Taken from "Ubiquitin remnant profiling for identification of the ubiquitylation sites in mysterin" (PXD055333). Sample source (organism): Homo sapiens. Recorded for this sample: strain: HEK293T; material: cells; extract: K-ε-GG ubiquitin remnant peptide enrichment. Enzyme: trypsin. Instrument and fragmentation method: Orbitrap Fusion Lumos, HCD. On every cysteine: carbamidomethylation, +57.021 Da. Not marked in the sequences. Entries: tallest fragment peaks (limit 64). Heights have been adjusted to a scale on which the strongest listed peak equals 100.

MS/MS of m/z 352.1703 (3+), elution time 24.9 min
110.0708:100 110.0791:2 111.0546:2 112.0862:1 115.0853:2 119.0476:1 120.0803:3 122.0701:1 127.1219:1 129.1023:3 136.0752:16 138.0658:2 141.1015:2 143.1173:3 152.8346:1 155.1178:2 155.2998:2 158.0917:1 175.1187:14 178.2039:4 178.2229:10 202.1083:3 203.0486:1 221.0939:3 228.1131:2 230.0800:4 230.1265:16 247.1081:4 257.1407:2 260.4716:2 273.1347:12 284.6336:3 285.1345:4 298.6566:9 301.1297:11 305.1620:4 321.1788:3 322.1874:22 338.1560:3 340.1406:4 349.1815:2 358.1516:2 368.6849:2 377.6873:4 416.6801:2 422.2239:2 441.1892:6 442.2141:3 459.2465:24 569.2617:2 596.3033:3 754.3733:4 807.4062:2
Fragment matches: 110.07 is Imm-H, 112.09 is Imm-R-17, 120.08 is Imm-F, 136.08 is Imm-Y, 158.09 is y_1-17, 175.12 is y_1, 221.09 is int YG, 230.13 is y_3^2, 257.14 is int HF-28, 273.13 is a_2, 285.13 is int HF, 298.66 is y_4^2, 301.13 is b_2, 305.16 is y_2-17, 322.19 is y_2, 340.14 is b_3-18, 349.18 is y_5^2, 358.15 is b_3, 368.68 is y_6-18^2, 377.69 is y_6^2, 441.19 is b_4-18, 459.25 is y_3, 596.30 is y_4, 754.37 is y_6
Proposed peptide: HYGTHHFR
ID confidence: very strong, 99%
Monoisotopic mass: 1053.4893 Da
Share of listed intensity explained: 79%
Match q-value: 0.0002
Observed mass: 1053.489 Da